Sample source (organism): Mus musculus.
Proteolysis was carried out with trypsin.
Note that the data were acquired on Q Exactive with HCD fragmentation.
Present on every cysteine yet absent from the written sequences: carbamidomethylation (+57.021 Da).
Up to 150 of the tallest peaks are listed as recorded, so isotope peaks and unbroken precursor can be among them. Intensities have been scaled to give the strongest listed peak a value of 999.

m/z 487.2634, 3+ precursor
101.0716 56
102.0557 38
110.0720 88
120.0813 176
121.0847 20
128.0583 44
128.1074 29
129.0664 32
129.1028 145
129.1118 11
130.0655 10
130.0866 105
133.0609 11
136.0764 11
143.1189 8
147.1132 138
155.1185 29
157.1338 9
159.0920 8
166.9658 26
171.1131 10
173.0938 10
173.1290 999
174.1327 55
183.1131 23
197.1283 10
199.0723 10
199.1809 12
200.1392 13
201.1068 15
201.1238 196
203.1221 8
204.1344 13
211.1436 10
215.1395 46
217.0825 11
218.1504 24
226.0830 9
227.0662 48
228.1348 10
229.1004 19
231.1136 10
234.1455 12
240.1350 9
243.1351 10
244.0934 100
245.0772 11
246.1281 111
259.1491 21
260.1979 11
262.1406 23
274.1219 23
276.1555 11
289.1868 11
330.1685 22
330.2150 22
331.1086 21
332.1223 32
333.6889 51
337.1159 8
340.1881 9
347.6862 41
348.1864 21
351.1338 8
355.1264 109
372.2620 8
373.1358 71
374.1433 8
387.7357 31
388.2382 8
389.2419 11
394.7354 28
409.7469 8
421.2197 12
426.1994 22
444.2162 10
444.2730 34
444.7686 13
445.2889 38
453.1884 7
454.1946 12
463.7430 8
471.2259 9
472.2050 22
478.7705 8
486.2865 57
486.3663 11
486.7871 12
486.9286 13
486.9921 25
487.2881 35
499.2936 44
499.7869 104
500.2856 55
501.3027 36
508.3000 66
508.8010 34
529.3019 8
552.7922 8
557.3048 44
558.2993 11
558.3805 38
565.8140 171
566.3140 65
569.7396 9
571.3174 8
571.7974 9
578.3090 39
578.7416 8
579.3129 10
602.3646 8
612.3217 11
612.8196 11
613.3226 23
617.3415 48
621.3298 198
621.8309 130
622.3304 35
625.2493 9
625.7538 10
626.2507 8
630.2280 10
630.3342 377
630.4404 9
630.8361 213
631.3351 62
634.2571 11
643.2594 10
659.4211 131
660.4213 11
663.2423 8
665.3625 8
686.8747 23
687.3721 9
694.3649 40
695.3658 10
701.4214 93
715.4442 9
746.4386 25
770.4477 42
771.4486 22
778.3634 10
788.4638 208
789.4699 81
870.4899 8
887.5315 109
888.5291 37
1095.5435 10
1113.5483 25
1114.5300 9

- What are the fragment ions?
  147.1132 is y1 | 218.1504 is y2 | 289.1868 is y3 | 445.2889 is y4 | 659.4211 is y6 | 330.2150 is y6++ | 788.4638 is y7 | 394.7354 is y7++ | 887.5315 is y8 | 444.2730 is y8++ | 508.3000 is y9++ | 565.8140 is y10++ | 630.3342 is y11++ | 686.8747 is y12++ | 201.1238 is b2 | 330.1685 is b3 | 129.1028 is y1-H2O | 130.0866 is y1-NH3 | 200.1392 is y2-H2O | 770.4477 is y7-H2O | 499.2936 is y9-H2O++ | 499.7869 is y9-NH3++ | 557.3048 is y10-NH3++ | 621.3298 is y11-H2O++ | 183.1131 is b2-H2O | 612.8196 is b11-H2O++ | 173.1290 is a2 | 197.1283 is TL-H2O internal | 215.1395 is TL internal | 217.0825 is ED-CO internal | 227.0662 is ED-H2O internal | 228.1348 is QV internal | 243.1351 is LE internal | 244.0934 is DQ internal | 245.0772 is ED internal | 355.1264 is EDQ-H2O internal | 373.1358 is EDQ internal | 472.2050 is EDQV internal | 500.2856 is ETLR internal | 101.0716 is imm(Q) | 102.0557 is imm(E) | 174.1327 is a2 13C | 508.8010 is y9++ 13C | 566.3140 is y10++ 13C | 621.8309 is y11-H2O++ 13C | 622.3304 is y11-H2O++ 13C2 | 630.8361 is y11++ 13C | 631.3351 is y11++ 13C2 | 660.4213 is y6 13C | 687.3721 is y12++ 13C | 771.4486 is y7-H2O 13C | 789.4699 is y7 13C | 888.5291 is y8 13C

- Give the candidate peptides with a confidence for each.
  SLEDQVETLRAAK (confidence 99%)

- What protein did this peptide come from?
  Glucosidase 2 subunit beta (Prkcsh, O08795), residues 168 to 180.